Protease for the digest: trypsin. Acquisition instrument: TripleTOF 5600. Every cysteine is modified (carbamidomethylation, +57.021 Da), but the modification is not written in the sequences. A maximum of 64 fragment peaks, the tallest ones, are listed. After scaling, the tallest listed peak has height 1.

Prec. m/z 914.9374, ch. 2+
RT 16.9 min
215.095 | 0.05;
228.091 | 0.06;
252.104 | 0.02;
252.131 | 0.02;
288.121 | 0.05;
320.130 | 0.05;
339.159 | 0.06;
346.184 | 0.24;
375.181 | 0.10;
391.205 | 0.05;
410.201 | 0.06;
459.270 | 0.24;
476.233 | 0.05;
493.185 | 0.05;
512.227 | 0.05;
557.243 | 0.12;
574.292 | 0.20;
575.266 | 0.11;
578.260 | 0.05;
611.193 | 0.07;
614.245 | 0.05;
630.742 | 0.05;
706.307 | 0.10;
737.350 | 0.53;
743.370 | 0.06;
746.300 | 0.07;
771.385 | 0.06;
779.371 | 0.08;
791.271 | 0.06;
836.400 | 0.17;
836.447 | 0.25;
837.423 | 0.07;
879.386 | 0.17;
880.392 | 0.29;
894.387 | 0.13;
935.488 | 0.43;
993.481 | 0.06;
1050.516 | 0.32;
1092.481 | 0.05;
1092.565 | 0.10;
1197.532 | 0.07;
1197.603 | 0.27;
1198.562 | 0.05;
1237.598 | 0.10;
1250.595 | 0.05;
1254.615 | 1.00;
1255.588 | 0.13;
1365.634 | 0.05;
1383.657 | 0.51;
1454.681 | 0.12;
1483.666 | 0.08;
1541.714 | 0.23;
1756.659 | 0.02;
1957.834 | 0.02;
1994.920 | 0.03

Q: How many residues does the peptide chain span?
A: It has 17 residues.

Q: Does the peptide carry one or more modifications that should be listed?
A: Nope.

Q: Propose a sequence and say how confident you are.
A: SSLSAEGFDVVYDINGR (0.99)

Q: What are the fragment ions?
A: 288.121 -> SAE internal | 346.184 -> y3+ | 375.181 -> b4+ | 459.270 -> y4+ | 574.292 -> y5+ | 575.266 -> b6+ | 737.350 -> y6+ | 779.371 -> b8+ | 894.387 -> b9+ | 935.488 -> y8+ | 1050.516 -> y9+ | 1197.603 -> y10+ | 1237.598 -> b12-H2O+ | 1254.615 -> y11+ | 1255.588 -> b12+ | 1365.634 -> y12-H2O+ | 1383.657 -> y12+ | 1454.681 -> y13+ | 1483.666 -> b14+ | 1541.714 -> y14+

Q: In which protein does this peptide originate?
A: Chloroplast stem-loop binding protein of 41 kDa b, chloroplastic (CSP41B, Q9SA52), residues 124 to 140; the same sequence is also encoded elsewhere (other genes: 1).